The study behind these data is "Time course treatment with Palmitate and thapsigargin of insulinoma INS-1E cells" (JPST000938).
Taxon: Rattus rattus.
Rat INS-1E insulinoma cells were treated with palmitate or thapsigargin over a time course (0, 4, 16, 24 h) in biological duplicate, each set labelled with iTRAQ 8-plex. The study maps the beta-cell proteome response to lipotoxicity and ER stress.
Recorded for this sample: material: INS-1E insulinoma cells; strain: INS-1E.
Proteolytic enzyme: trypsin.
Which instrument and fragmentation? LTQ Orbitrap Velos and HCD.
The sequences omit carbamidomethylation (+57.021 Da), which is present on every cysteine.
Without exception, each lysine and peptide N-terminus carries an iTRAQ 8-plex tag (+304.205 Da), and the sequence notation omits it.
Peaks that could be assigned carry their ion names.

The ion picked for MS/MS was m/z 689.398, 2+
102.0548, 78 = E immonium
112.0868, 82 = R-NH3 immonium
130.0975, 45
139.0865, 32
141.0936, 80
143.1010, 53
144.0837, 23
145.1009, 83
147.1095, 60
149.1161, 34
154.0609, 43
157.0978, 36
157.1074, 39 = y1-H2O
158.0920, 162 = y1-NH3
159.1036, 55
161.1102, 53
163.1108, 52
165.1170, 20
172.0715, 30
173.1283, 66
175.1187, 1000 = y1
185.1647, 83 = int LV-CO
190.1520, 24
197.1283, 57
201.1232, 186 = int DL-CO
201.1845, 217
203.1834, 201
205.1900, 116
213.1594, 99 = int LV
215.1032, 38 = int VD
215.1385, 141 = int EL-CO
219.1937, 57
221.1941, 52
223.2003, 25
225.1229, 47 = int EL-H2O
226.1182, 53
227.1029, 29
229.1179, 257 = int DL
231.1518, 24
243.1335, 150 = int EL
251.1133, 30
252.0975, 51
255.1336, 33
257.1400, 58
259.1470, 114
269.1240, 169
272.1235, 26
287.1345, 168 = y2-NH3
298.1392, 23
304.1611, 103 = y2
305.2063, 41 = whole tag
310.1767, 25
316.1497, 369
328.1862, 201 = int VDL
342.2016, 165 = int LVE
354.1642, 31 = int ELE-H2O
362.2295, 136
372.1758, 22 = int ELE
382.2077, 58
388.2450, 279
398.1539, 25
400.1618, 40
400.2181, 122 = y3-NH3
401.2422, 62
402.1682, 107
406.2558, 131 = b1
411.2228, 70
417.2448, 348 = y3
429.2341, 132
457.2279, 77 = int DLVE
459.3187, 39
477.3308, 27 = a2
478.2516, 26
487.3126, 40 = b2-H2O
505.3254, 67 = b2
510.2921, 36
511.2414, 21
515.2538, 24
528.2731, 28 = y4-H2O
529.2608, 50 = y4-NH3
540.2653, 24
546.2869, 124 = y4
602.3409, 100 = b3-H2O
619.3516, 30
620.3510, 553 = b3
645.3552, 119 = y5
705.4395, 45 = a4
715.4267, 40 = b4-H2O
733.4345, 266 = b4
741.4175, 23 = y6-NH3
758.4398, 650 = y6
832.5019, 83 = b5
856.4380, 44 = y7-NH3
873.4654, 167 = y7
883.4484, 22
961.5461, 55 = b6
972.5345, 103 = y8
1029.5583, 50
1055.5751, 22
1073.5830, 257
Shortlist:
1. TVDLVELER, firm
Modifications: only the fixed ones
Calculated mass: 1376.7818 Da
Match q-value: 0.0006